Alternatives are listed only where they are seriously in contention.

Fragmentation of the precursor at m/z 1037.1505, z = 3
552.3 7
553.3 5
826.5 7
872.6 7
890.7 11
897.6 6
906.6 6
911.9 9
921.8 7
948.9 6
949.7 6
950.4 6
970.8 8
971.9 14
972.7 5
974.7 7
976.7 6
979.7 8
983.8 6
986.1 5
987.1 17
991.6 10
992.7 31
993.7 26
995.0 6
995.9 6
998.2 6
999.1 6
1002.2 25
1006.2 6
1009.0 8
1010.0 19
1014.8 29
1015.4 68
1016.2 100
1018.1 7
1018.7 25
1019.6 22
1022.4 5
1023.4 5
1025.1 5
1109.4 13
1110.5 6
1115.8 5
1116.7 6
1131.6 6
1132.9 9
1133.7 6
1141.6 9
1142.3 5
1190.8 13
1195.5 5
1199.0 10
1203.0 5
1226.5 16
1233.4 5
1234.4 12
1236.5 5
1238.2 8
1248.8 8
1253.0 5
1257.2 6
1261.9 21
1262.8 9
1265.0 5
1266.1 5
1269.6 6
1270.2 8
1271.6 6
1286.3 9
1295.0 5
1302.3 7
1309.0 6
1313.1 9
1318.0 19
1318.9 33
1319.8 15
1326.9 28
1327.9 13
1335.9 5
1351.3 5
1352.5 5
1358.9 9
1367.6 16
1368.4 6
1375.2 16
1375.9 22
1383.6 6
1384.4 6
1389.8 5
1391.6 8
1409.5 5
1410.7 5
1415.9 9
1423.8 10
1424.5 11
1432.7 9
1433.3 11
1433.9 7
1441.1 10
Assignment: M[Oxidation]PDLNAADVEAAMRMVEGTARSMGIVIED with an M+1 precursor (long shot, 25%) or M[Oxidation]PDLN[Deamidated]AADVEAAMRMVEGTARSMGIVIED (long shot, 15%) or MPDLN[Deamidated]AADVEAAMRM[Oxidation]VEGTARSMGIVIED (long shot, 10%) or anything else (toss-up, 50%)
Neutral mass: 3108.430 Da (M+1 peak)
Annotated peaks (top candidate): 992.7 b28³⁺; 1010.0 b19²⁺ or y19-H2O²⁺; 1132.9 y21²⁺; 1190.8 y22²⁺; 1226.5 y23²⁺; 1248.8 y12; 1261.9 y24²⁺; 1318.9 y25²⁺; 1367.6 b26²⁺; 1375.2 y26²⁺; 1423.8 b27²⁺ or y27-H2O²⁺; 1432.7 y27²⁺

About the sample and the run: Origin (species): Bacillus subtilis subsp. subtilis str. 168. Recorded for this sample: strain: 168 trp+; material: cells (intracellular proteins); extract: Lys-C digest; method: LTQ Orbitrap Elite, CID. Fragment ions were generated by CID. The fragment scans are low resolution (about ±0.5 m/z).